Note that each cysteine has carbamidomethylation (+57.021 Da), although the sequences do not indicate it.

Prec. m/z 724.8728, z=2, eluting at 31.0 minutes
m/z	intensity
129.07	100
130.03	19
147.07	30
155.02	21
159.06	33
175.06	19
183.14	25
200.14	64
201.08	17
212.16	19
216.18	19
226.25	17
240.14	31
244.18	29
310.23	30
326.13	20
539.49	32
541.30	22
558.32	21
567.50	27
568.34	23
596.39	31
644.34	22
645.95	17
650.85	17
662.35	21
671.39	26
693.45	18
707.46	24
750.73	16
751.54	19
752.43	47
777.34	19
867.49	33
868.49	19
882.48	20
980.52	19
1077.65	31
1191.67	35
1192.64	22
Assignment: ASVGGPLDGQKEYK
Probability: 99%
Theoretical neutral mass: 1447.7307 Da
Error: +0.2 ppm
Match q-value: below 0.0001
From protein: Palladin (Palld, Q9ET54)
Position in protein: 972-985
Measured neutral mass: 1447.731 Da
Explained peaks: y1-18 at 129.07 | y1 at 147.07 | b2 at 159.06 | b3-18 at 240.14 | y2 at 310.23 | y9(2+) at 539.49 | y4 at 567.50 | y11(2+) at 596.39 | y12(2+) at 645.95 | y6 at 752.43 | y7 at 867.49 | y7+i at 868.49 | b10 at 882.48 | y8 at 980.52 | y9 at 1077.65 | y11 at 1191.67 | y11+i at 1192.64

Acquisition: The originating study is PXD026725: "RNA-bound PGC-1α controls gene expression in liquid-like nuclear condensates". Source organism: Mus musculus. Proteins were digested with trypsin. Fragment masses are of low resolution, good to about 0.5 m/z.